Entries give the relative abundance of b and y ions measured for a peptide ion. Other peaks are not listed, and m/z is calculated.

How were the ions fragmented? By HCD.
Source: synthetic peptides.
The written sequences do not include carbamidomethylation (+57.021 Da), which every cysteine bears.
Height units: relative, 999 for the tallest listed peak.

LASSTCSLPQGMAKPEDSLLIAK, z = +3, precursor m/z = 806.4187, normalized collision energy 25
185.128 : 449 b2+, 272.160 : 109 b3+, 493.282 : 98 y9++, 686.879 : 92 y13++, 799.435 : 999 y15++,
855.977 : 191 y16++, 899.493 : 487 y17++, 979.508 : 737 y18++, 985.556 : 117 y9+, 1030.032 : 472 y19++,
1073.548 : 483 y20++, 1117.064 : 720 y21++

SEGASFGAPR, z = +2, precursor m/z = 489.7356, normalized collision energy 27
175.119 : 10 y1+, 217.082 : 415 b2+, 272.172 : 94 y2+, 274.103 : 280 b3+, 317.669 : 25 y6++,
343.209 : 36 y3+, 345.140 : 79 b4+, 353.188 : 4 y7++, 381.698 : 6 y8++, 400.230 : 333 y4+,
432.173 : 21 b5+, 446.220 : 9 y9++, 547.299 : 248 y5+, 579.241 : 5 b6+, 634.331 : 535 y6+,
636.262 : 2 b7+, 705.368 : 116 y7+, 707.299 : 3 b8+, 762.389 : 999 y8+, 891.432 : 7 y9+

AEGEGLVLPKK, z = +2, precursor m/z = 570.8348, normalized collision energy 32
147.113 : 118 y1+, 201.087 : 662 b2+, 258.108 : 218 b3+, 275.208 : 90 y2+, 372.261 : 999 y3+,
377.763 : 36 y7++, 387.151 : 66 b4+, 442.284 : 10 y8++, 444.173 : 12 b5+, 470.795 : 189 y9++,
485.345 : 356 y4+, 535.316 : 90 y10++, 557.257 : 54 b6+, 584.413 : 268 y5+, 656.325 : 61 b7+,
697.497 : 85 y6+, 754.519 : 522 y7+, 769.409 : 36 b8+, 883.561 : 96 y8+, 940.583 : 868 y9+,
994.557 : 6 b10+, 1069.625 : 35 y10+